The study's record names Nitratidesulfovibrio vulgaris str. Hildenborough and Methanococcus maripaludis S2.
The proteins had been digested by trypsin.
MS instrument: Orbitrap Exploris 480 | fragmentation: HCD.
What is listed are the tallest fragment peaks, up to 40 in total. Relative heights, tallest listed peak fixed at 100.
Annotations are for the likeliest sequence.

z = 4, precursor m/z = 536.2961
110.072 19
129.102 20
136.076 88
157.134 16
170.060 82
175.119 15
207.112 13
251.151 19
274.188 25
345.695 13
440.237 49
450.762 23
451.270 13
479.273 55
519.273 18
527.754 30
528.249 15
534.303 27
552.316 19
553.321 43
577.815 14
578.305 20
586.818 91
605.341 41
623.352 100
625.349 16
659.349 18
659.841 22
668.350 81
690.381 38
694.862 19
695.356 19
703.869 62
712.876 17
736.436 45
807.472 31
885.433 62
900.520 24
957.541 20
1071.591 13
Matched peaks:
175.119: y1
440.237: y4
553.321: y5
690.381: y6
345.695: y6^2
900.520: y8
450.762: y8^2
957.541: y9
479.273: y9^2
586.818: y11^2
668.350: y12^2
703.869: y13^2
251.151: b2
451.270: b4
552.316: b5
623.352: b6
736.436: b7
807.472: b8
1071.591: b10
577.815: y11-H2O^2
578.305: y11-NH3^2
659.349: y12-H2O^2
659.841: y12-NH3^2
694.862: y13-H2O^2
695.356: y13-NH3^2
534.303: b5-H2O
605.341: b6-H2O
110.072: immonium H
136.076: immonium Y
Best hit: HLVTTALAYTNGPLHLGHAR
Probability correct: 0.99
Error: +2.7 ppm | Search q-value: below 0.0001 | Measured neutral mass: 2141.155 Da